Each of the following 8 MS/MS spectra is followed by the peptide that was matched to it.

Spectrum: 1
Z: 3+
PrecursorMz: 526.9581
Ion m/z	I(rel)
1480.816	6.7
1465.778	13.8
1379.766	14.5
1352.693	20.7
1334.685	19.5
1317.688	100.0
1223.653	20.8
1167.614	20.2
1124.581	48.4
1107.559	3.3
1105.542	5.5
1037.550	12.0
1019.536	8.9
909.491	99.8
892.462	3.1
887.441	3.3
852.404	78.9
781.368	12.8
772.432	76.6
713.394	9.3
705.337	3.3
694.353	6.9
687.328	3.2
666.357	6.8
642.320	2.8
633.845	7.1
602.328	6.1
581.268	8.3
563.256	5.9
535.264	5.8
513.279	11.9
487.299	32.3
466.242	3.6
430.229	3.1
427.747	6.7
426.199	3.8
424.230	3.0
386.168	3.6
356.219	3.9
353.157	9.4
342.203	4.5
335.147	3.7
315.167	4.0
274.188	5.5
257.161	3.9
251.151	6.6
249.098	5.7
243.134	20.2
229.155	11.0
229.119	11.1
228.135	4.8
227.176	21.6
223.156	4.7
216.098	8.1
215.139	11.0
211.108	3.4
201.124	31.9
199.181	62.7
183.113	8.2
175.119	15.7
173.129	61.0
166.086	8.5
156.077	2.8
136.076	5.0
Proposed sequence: ILEVSQHLGDNVVR - 0.99
Assignments: {"175.119": "y1", "274.188": "y2", "487.299": "y4", "602.328": "y5", "772.432": "y7", "909.491": "y8", "1037.550": "y9", "1124.581": "y10", "1223.653": "y11", "1352.693": "y12", "1465.778": "y13", "227.176": "b2", "356.219": "b3", "257.161": "y2-NH3", "642.320": "y6-NH3", "892.462": "y8-NH3", "1019.536": "y9-H2O", "1107.559": "y10-NH3", "1334.685": "y12-H2O", "199.181": "a2", "201.124": "int EV-CO", "211.108": "int EV-H2O", "215.139": "int LE-CO", "216.098": "int SQ", "223.156": "int HL-CO", "229.119": "int EV", "243.134": "int LE", "251.151": "int HL", "315.167": "int VSQ", "335.147": "int SQH-H2O", "342.203": "int LEV", "353.157": "int SQH", "386.168": "int GDNV", "466.242": "int SQHL"}

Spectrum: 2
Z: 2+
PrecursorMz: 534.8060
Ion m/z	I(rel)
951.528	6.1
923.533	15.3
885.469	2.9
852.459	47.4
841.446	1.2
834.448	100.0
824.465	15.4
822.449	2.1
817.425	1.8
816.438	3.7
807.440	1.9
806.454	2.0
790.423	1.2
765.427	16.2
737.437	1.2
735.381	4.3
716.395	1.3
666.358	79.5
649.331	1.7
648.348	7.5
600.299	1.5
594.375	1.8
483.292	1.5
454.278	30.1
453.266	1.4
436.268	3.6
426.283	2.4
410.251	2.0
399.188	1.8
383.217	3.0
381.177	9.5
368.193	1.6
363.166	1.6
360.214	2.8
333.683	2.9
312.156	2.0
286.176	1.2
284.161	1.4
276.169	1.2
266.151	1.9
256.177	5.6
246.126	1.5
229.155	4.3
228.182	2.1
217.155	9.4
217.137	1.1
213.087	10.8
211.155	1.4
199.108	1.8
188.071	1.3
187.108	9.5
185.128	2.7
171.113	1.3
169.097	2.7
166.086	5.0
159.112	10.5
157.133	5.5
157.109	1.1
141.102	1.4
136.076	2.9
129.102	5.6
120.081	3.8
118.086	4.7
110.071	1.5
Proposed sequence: RVPTPDVSVV - 0.99
Assignments: {"118.086": "y1", "217.155": "y2", "256.177": "b2", "454.278": "b4", "276.169": "b5 2+", "666.358": "b6", "333.683": "b6 2+", "765.427": "b7", "383.217": "b7 2+", "852.459": "b8", "951.528": "b9", "286.176": "y3-H2O", "436.268": "b4-H2O", "648.348": "b6-H2O", "649.331": "b6-NH3", "834.448": "b8-H2O", "228.182": "a2", "426.283": "a4", "824.465": "a8", "923.533": "a9", "159.112": "int VS-CO", "169.097": "int VS-H2O", "171.113": "int PT-CO", "187.108": "int VS", "199.108": "int PT", "213.087": "int PD", "312.156": "int PDV", "399.188": "int PDVS"}

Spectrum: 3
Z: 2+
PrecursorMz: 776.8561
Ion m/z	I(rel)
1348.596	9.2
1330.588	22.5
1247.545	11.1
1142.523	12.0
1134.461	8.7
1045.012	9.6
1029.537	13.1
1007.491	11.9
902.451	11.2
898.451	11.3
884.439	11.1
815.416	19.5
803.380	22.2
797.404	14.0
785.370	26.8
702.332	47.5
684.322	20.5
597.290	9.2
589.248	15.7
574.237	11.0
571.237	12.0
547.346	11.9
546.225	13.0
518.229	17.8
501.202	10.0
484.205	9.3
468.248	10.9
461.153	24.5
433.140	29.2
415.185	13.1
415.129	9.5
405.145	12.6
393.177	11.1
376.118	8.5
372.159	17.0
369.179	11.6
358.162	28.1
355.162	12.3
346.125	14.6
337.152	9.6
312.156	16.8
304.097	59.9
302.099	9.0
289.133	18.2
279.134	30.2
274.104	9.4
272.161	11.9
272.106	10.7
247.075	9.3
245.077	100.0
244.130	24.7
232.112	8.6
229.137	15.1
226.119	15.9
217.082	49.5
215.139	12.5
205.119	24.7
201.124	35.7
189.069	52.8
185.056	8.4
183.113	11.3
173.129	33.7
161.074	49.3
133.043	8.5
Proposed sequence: GMDELSEEDKLTVS - 0.99
Assignments: {"205.119": "y2", "547.346": "y5", "1007.491": "y9", "189.069": "b2", "304.097": "b3", "433.140": "b4", "546.225": "b5", "1134.461": "b10", "1247.545": "b11", "1348.596": "b12", "902.451": "y8-H2O", "415.129": "b4-H2O", "1330.588": "b12-H2O", "161.074": "a2", "405.145": "a4", "518.229": "a5", "346.125": "int SEE", "358.162": "int DEL", "376.118": "int MDE", "461.153": "int SEED"}

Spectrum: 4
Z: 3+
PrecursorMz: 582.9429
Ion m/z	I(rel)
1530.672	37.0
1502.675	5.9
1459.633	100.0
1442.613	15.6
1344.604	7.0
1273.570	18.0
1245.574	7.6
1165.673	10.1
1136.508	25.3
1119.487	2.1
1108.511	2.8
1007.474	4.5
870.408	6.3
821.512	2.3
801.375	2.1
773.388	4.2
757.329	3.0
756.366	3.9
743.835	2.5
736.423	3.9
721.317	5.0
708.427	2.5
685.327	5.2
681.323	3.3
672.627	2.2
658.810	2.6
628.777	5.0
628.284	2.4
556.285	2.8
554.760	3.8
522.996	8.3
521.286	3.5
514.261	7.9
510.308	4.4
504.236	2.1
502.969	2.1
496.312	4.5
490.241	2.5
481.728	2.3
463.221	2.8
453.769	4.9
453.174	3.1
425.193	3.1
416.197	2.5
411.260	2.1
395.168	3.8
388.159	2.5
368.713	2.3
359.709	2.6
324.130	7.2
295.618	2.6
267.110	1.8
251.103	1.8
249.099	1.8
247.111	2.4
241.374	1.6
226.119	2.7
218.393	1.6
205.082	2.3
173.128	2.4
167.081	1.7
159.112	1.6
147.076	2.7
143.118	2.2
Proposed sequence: GNRVEEANHEHADAVV - 0.99
Assignments: {"556.285": "b5", "685.327": "b6", "756.366": "b7", "870.408": "b8", "1007.474": "b9", "504.236": "b9 2+", "1136.508": "b10", "1273.570": "b11", "1344.604": "b12", "1459.633": "b13", "1530.672": "b14", "1119.487": "b10-NH3", "628.284": "b11-H2O 2+", "628.777": "b11-NH3 2+", "1442.613": "b13-NH3", "721.317": "b13-H2O 2+", "757.329": "b14-NH3 2+", "1108.511": "a10", "1245.574": "a11", "1502.675": "a14", "249.099": "int HE-H2O", "267.110": "int HE", "324.130": "int HAD", "395.168": "int HADA", "453.174": "int EHAD", "514.261": "int RVEE"}

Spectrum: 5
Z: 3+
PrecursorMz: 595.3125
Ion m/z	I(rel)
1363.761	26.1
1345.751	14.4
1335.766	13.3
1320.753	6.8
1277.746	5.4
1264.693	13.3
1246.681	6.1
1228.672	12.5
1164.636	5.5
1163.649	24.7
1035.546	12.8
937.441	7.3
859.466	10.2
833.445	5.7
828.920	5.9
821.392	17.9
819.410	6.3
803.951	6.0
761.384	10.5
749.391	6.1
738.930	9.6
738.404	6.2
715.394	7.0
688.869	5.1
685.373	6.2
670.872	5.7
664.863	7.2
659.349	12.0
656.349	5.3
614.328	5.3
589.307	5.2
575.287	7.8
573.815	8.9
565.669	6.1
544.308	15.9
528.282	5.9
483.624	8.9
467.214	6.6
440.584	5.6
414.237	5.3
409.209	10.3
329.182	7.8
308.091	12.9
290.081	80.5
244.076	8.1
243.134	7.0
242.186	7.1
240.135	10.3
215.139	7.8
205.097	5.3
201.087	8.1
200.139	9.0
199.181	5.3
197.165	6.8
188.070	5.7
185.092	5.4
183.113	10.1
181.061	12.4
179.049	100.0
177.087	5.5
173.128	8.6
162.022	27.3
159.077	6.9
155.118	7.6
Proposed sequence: KAESKKSFEKTVIEC(cam) - 0.99
Assignments: {"179.049": "y1", "308.091": "y2", "749.391": "y6", "200.139": "b2", "329.182": "b3", "544.308": "b5", "1035.546": "b9", "1163.649": "b10", "1264.693": "b11", "1363.761": "b12", "738.930": "b13 2+", "290.081": "y2-H2O", "819.410": "y14-H2O 2+", "183.113": "b2-NH3", "573.815": "b10-NH3 2+", "1246.681": "b11-H2O", "1345.751": "b12-H2O", "1335.766": "a12", "589.307": "parent-H2O 3+", "201.087": "int AE", "215.139": "int IE-CO", "243.134": "int IE"}

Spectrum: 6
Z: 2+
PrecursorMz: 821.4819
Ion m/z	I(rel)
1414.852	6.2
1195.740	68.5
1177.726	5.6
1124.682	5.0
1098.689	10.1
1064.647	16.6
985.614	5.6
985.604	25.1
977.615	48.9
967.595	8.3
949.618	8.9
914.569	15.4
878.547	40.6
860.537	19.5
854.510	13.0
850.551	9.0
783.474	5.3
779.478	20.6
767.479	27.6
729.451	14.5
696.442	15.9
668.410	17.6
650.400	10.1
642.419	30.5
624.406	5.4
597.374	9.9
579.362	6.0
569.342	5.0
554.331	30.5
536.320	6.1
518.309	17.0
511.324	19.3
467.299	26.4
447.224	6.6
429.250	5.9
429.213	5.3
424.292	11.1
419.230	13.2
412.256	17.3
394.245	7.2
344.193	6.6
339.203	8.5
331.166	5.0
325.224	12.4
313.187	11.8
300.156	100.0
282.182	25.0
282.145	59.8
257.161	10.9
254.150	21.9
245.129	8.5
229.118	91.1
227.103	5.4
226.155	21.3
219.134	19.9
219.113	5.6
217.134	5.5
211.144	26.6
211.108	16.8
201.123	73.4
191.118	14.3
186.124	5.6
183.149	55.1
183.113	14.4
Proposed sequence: EVAFPIAGKSPKVVSL - 0.99
Assignments: {"219.134": "y2", "642.419": "y6", "729.451": "y7", "914.569": "y9", "985.604": "y10", "1098.689": "y11", "1195.740": "y12", "229.118": "b2", "300.156": "b3", "447.224": "b4", "624.406": "y6-H2O", "967.595": "y10-H2O", "1177.726": "y12-H2O", "211.108": "b2-H2O", "282.145": "b3-H2O", "429.213": "b4-H2O", "201.123": "a2", "419.230": "a4", "183.149": "int PI-CO", "186.124": "int GK", "191.118": "int AF-CO", "211.144": "int PI", "217.134": "int FP-CO", "219.113": "int AF", "226.155": "int PK", "245.129": "int FP", "257.161": "int AGK", "282.182": "int PIA", "313.187": "int KSP", "325.224": "int PKV", "339.203": "int PIAG", "344.193": "int AGKS", "412.256": "int SPKV", "424.292": "int PKVV", "429.250": "int AFPI", "467.299": "int PIAGK", "511.324": "int PKVVS", "554.331": "int PIAGKS"}

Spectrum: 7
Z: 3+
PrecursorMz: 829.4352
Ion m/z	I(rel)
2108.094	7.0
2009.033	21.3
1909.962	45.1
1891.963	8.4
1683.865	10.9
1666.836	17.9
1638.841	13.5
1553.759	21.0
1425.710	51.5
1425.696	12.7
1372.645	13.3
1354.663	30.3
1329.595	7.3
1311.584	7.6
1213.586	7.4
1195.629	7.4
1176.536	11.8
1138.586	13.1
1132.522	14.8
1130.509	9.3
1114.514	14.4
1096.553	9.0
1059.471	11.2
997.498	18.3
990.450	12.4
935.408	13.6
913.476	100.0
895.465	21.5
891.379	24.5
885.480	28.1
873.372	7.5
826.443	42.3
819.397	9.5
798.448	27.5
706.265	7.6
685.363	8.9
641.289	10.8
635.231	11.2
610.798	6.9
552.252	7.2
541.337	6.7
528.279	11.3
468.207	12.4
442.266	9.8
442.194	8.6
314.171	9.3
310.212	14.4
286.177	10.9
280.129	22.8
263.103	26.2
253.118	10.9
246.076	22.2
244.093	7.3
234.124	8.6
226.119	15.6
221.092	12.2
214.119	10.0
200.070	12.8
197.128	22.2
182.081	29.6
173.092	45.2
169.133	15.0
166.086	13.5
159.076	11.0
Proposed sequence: IREEGQISPQTDAQLKDVVVNF - 0.99
Assignments: {"166.086": "y1", "280.129": "y2", "528.279": "b4", "826.443": "b7", "913.476": "b8", "1138.586": "b10", "1354.663": "b12", "1425.696": "b13", "1553.759": "b14", "1666.836": "b15", "1909.962": "b17", "2009.033": "b18", "2108.094": "b19", "263.103": "y2-NH3", "895.465": "b8-H2O", "1891.963": "b17-H2O", "798.448": "a7", "885.480": "a8", "1638.841": "a15", "314.171": "int DVV", "442.194": "int PQTD", "442.266": "int KDVV", "641.289": "int PQTDAQ"}

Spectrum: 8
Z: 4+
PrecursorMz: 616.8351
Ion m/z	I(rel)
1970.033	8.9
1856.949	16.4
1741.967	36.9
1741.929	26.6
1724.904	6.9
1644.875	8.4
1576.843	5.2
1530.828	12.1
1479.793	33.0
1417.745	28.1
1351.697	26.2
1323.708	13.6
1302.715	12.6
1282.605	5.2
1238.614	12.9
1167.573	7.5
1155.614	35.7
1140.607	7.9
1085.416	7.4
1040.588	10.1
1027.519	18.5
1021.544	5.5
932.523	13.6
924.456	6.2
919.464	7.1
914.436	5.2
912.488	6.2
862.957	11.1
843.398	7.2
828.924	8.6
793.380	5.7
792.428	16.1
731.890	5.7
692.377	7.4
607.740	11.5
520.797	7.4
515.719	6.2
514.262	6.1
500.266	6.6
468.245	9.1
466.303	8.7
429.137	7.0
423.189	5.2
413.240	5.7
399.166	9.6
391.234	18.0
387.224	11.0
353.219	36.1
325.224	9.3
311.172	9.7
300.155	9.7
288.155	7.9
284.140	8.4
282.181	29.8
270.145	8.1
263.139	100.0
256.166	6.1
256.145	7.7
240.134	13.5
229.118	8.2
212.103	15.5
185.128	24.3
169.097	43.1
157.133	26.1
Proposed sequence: AAPAIAIDPNIDAARADKDAIKPF - 0.90
Assignments: {"263.139": "y2", "391.234": "y3", "1302.715": "y12", "1417.745": "y13", "1530.828": "y14", "1644.875": "y15", "1741.929": "y16", "1856.949": "y17", "1970.033": "y18", "240.134": "b3", "311.172": "b4", "1724.904": "y16-NH3", "862.957": "y16-NH3 2+", "256.166": "int AIA", "282.181": "int PAI", "300.155": "int AID", "353.219": "int APAI", "413.240": "int IAID", "466.303": "int PAIAI"}

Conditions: The analysed material came from Caenorhabditis elegans. Proteins were digested with chymotrypsin.